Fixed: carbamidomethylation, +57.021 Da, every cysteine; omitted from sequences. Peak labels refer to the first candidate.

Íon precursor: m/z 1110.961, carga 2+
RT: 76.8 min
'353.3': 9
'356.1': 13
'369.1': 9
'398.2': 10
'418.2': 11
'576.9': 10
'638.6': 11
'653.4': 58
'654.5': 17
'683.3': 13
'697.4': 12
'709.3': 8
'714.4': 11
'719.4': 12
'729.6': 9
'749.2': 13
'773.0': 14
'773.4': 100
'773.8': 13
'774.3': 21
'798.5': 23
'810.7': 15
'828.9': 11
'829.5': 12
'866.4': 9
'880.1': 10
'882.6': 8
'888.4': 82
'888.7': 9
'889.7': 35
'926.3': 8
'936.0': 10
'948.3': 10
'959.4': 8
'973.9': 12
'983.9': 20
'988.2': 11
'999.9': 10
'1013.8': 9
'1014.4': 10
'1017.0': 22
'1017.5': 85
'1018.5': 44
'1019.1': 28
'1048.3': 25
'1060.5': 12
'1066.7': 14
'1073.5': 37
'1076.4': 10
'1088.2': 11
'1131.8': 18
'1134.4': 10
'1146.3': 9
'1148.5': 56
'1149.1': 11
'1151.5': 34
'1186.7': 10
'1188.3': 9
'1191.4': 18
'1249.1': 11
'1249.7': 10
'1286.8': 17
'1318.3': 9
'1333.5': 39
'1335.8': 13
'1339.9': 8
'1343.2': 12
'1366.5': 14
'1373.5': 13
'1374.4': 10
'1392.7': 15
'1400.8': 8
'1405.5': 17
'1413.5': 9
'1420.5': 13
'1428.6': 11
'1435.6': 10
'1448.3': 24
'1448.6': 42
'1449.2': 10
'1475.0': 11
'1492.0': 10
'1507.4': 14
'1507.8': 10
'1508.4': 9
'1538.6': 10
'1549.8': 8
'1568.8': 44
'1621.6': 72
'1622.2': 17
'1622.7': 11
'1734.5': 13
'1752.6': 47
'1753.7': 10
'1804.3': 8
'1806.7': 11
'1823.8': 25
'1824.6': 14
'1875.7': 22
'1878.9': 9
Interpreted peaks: 418.2 -> y(4), 773.4 -> y(7) +PEE, 888.4 -> y(8) +D, 1017.5 -> y(9) +E, 1148.5 -> y(10) +M, 1392.7 -> y(12) +DE, 1507.4 -> y(13) +D, 1621.6 -> y(14) +N, 1752.6 -> y(15) +M, 1823.8 -> y(16) +A, 398.2 -> b(5), 714.4 -> b(8) +AMN, 829.5 -> b(9) +D, 1073.5 -> b(11) +DE, 1333.5 -> b(13) +ME, 1448.6 -> b(14) +D, 1806.7 -> y(16)-17, 697.4 -> b(8)-17, 1018.5 -> y(9)+i, 1753.7 -> y(15)+i, 1824.6 -> y(16)+i
Peptide matches:
1) AALAAAMNDDEMEDPEEAEAK, firm
Modifications: none | Elemental formula: C89H141N23O39S2 | Cleavages seen: 10 of 20 | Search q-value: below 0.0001 | Taxon: Prymnesium parvum | Neutral mass: 2219.907 Da

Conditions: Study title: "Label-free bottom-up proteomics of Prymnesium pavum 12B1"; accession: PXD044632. Species: Prymnesium parvum. The sample: strain: 12B1; material: lyophilized cell pellet; extract: tryptic peptides (urea/SDS lysate). Protease used: trypsin. Which instrument and fragmentation? Orbitrap Fusion and CID. Fragment tolerance: 0.5 m/z.